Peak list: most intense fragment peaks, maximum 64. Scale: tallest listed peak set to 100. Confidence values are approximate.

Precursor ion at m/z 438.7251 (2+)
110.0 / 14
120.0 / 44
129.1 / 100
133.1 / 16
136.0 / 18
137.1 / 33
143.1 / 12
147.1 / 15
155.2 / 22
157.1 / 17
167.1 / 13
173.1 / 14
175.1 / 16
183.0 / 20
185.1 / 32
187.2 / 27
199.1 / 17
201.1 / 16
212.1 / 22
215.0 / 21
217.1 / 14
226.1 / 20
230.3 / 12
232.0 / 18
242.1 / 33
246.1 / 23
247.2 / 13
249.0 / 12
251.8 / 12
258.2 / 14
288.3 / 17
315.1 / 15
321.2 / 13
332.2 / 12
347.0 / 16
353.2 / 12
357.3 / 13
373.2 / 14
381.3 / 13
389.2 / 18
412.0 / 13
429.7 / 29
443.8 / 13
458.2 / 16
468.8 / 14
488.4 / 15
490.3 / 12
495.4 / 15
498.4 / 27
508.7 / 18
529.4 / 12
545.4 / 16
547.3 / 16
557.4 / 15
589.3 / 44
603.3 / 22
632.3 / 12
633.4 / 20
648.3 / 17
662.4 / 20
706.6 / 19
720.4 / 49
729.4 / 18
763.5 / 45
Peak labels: y1 +R[+10.0083] = 185.1, y2 +F = 332.2, y3 +G = 389.2, y4 +T = 490.3, y5 +G = 547.3, y7 +SE = 763.5, b2 +IS = 201.1, b6 = 545.4, y1-18 = 167.1, b2-18 = 183.0, a2 = 173.1, precursor-18^2 = 429.7, Imm-F = 120.0
Top candidate: ISEGTGFR[+10.0083]
Match probability: 99%
Mods: a heavy SILAC label on R8
Calculated mass: 875.4377 Da
Precursor mass error: -2.3 ppm
Matched intensity: 22%
From protein: Probable ATP-dependent RNA helicase DDX52 (DDX52, Q9Y2R4)
Protein positions: 257-264

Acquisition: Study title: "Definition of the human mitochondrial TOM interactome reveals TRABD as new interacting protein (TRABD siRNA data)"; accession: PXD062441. The analysed material came from Homo sapiens. Recorded for this sample: strain: HEK293 Flp-In T-REx; material: whole cell lysate; medium: SILAC DMEM high glucose with 10% dialyzed FBS; time: 72 h after siRNA transfection; silac mix: TRABD siRNA versus non-targeting siRNA. Cleaved with trypsin. Spectra were recorded on Orbitrap Ascend using HCD fragmentation. Low-resolution MS/MS; allow 0.5 m/z on fragment masses.